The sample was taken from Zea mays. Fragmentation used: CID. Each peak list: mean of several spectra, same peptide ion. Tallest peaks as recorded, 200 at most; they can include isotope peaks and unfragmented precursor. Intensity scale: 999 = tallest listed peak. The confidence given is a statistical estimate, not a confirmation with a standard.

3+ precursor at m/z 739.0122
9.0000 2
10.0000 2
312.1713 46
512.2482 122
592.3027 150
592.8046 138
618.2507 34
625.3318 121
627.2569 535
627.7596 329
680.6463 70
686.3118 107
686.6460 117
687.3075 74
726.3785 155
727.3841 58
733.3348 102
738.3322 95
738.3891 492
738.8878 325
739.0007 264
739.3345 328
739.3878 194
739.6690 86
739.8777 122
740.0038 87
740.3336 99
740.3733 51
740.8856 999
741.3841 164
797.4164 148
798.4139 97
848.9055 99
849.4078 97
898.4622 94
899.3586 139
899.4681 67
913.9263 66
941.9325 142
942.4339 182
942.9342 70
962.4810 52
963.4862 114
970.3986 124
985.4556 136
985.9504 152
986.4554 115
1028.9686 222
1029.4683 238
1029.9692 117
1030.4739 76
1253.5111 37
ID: SASSGEASTHSDSLTATLAEHR [0.90]
Molecular formula: C88H143N29O38 | Theoretical neutral mass: 2214.0149 Da | Bond coverage: 10 of 21 | Order not fixed by the main ion series: S1-A2, G5-E6, A7-L14, A19-E20, H21-R22
Matched peaks: 312.1713 is y2 | 512.2482 is y4 | 625.3318 is y5 | 726.3785 is y6 | 797.4164 is y7 | 898.4622 is y8 | 848.9055 is y16++ | 941.9325 is y18++ | 985.4556 is y19++ | 1028.9686 is y20++ | 686.3118 is y20+++ | 733.3348 is p-NH3+++ | 739.0007 is p+++ | 686.6460 is y20+++ 13C | 727.3841 is y6 13C | 739.3345 is p+++ 13C | 739.6690 is p+++ 13C2 | 740.0038 is p+++ 13C3 | 798.4139 is y7 13C | 849.4078 is y16++ 13C | 899.4681 is y8 13C | 942.4339 is y18++ 13C | 942.9342 is y18++ 13C2 | 985.9504 is y19++ 13C | 986.4554 is y19++ 13C2 | 1029.4683 is y20++ 13C | 1029.9692 is y20++ 13C2 | 1030.4739 is y20++ 13C3